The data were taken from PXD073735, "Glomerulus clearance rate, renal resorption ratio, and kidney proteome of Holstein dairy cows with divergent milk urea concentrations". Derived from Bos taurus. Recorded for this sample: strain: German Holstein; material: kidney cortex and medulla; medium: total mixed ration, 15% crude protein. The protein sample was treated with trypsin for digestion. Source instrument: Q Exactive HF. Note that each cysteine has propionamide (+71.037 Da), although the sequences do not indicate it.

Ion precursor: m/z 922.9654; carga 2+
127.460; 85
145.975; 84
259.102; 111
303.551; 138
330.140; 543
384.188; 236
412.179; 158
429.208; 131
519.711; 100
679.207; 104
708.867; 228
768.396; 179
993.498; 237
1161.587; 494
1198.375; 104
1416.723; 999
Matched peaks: 768.396 y7+, 993.498 y10+, 1161.587 y12+, 1416.723 y15+, 708.867 y15++, 259.102 b3+, 330.140 b4+, 429.208 b5+, 412.179 b5-NH3+
Possible identities: {"SGNAVPSAPAPGAPPQSPSR": 0.90}
Modified residues: none; Precursor error: -0.8 ppm; Share of listed intensity explained: 78%; Backbone bonds with an ion: 6 of 19; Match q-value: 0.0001; Taxon: Bos taurus